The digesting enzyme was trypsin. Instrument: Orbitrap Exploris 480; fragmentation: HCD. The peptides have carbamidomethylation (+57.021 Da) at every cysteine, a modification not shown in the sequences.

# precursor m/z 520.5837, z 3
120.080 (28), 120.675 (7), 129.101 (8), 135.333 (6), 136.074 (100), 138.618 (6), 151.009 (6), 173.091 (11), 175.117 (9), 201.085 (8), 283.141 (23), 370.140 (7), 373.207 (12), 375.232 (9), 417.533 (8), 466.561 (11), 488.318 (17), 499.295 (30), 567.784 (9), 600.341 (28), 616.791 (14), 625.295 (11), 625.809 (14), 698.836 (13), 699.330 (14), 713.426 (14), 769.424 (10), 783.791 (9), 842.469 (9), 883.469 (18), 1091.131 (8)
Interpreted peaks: 175.117 [y1 +R] | 375.232 [y3 +IS] | 488.318 [y4 +L] | 769.424 [y7 +SGH] | 883.469 [y8 +N] | 567.784 [y10^2+ +NH] | 625.295 [y11^2+ +D] | 698.836 [y12^2+ +F] | 616.791 [y11-NH3^2+] | 283.141 [a2] | 120.080 [imm. F] | 136.074 [imm. Y]
Rank 1: YFDNHNSGHLISR (very strong)
Modifications: none
Mass error: +1.0 ppm
Matched intensity: 55%
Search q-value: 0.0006
Residues the ladder does not order: N4-H5, S7-H9, I11-S12